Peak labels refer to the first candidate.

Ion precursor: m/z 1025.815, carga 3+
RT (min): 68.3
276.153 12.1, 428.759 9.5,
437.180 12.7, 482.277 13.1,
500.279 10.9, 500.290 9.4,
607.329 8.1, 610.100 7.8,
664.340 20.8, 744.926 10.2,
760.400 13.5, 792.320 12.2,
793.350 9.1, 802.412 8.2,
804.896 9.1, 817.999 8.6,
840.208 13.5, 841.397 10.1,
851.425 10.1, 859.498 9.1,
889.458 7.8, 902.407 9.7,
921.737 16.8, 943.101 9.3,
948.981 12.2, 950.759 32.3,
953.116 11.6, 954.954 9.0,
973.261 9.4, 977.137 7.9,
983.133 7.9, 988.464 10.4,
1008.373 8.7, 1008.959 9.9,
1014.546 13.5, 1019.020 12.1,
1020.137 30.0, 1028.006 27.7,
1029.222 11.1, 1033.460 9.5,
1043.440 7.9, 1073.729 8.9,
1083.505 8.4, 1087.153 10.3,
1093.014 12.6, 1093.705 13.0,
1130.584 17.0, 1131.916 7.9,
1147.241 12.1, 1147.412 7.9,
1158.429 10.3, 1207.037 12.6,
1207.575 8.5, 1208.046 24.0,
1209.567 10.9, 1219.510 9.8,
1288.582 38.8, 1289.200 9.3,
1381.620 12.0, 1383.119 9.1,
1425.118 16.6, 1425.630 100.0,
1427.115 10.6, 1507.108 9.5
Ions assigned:
276.153  y(2)
437.180  SWY internal
482.277  b(4)-H2O
500.290  b(4)
1020.137  p-NH3 3+
1028.006  y(18) 2+
1083.505  y(19)-H2O 2+
1207.037  y(21) 2+
1288.582  y(22) 2+
1381.620  y(23) 2+
1425.118  y(24) 2+
Best hit: LISWYDNEFGYSNRVVDLMAHMASKE
Match confidence: 60%
Neutral mass: 3074.423 Da

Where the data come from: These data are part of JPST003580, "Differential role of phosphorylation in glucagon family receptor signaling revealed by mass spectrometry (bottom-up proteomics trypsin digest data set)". This one is from Homo sapiens. Enzyme: trypsin.